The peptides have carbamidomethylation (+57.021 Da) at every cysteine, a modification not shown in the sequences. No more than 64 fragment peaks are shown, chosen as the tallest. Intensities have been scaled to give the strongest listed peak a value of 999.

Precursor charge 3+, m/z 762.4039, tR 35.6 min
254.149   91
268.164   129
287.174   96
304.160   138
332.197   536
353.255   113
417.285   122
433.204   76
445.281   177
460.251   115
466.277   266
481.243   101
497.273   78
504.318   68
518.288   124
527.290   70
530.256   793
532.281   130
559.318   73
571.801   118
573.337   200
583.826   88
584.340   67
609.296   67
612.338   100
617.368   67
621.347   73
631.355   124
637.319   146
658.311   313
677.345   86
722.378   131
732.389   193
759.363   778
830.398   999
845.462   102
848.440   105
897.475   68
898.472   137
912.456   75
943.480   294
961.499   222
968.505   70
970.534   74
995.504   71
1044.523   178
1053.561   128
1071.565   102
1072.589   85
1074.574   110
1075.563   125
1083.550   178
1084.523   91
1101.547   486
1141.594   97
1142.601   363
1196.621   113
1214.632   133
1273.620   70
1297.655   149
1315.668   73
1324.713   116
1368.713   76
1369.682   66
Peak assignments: [(304.160, "y2"), (332.197, "b3"), (417.285, "a4"), (433.204, "y3"), (445.281, "b4"), (530.256, "y4"), (573.337, "b6"), (658.311, "y5"), (759.363, "y6"), (830.398, "y7"), (848.440, "y17-NH3++"), (912.456, "y19-NH3++"), (943.480, "y8"), (968.505, "y20-H2O++"), (970.534, "b11"), (1044.523, "y9"), (1053.561, "b12-H2O"), (1071.565, "b12"), (1083.550, "y10-H2O"), (1084.523, "y10-NH3"), (1101.547, "y10"), (1196.621, "y11-H2O"), (1214.632, "y11"), (1297.655, "y12-H2O"), (1315.668, "y12"), (1324.713, "b15-H2O"), (1368.713, "y13-H2O"), (1369.682, "y13-NH3")]
Best candidate: FALLGAGPTAATLGTLATQPEER, probability 90%
PTMs: none; Monoisotopic mass: 2284.2063 Da; Error: -7.2 ppm; Intensity explained: 61%; Bond coverage: 14 of 22; Observed mass: 2284.190 Da

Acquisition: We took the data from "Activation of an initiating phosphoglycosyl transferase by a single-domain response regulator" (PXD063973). The sample derives from Myxococcus xanthus DK 1622. Recorded for this sample: strain: DK1622 background; material: cells. The digestion used trypsin. These are HCD spectra acquired on Orbitrap Exploris 480.